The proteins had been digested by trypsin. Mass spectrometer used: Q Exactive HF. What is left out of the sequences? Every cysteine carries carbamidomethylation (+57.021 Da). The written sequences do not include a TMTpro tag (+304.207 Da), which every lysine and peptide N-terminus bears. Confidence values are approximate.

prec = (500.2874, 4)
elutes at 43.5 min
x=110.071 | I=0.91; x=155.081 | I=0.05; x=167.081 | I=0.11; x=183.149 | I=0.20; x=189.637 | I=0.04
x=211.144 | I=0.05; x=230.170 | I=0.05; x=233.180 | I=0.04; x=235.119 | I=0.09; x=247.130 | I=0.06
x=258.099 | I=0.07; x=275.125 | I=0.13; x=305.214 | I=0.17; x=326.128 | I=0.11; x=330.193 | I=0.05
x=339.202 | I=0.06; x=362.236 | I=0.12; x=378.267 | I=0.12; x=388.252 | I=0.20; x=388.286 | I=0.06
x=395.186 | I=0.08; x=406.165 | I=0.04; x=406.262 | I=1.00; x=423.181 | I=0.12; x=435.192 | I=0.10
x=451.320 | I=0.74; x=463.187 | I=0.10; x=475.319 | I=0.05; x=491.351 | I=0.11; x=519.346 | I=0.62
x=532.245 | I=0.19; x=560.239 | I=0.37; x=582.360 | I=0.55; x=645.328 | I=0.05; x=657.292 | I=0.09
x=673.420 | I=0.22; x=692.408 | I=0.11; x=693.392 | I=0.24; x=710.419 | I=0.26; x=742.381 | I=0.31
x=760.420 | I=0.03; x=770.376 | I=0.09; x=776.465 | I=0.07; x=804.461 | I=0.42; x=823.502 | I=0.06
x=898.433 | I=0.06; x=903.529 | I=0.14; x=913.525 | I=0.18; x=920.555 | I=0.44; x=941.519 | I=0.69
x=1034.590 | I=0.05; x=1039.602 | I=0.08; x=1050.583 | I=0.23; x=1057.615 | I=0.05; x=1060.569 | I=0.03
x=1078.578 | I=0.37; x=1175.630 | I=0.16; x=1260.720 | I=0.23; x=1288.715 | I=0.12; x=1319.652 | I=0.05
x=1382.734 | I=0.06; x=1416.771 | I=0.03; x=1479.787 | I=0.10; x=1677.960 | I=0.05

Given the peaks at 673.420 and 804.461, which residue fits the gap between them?
The difference is 131.041, which corresponds to methionine (M), residue mass 131.040.

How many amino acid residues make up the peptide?
Number of residues: 12.

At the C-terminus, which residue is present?
Lysine, written K.

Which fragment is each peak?
451.320 y1; 582.360 y2; 710.419 y3; 823.502 y4; 920.555 y5; 1057.615 y6; 1382.734 y9; 1479.787 y10; 406.262 b1; 519.346 b2; 673.420 b4; 804.461 b5; 941.519 b6; 1078.578 b7; 1175.630 b8; 1288.715 b9; 1416.771 b10; 692.408 y3-H2O; 693.392 y3-NH3; 903.529 y5-NH3; 1060.569 b7-H2O; 378.267 a1; 491.351 a2; 776.465 a5; 913.525 a6; 1050.583 a7; 1260.720 a9; 155.081 internal PG; 183.149 internal LP-CO; 211.144 internal LP; 235.119 internal HP; 247.130 internal HH-CO; 275.125 internal HH; 326.128 internal GMH; 339.202 internal PIQ; 406.165 internal MHH; 423.181 internal PGMH; 463.187 internal GMHH; 560.239 internal PGMHH; 657.292 internal PGMHHP; 110.071 immonium H; 305.214 intact tag

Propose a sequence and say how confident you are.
{"TLPGMHHPIQMK": "very high"}

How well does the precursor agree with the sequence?
Error +0.3 ppm vs. calculated m/z 500.2873.

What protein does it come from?
CUGBP Elav-like family member 2 (Celf2, Q792H5), residues 108 to 119.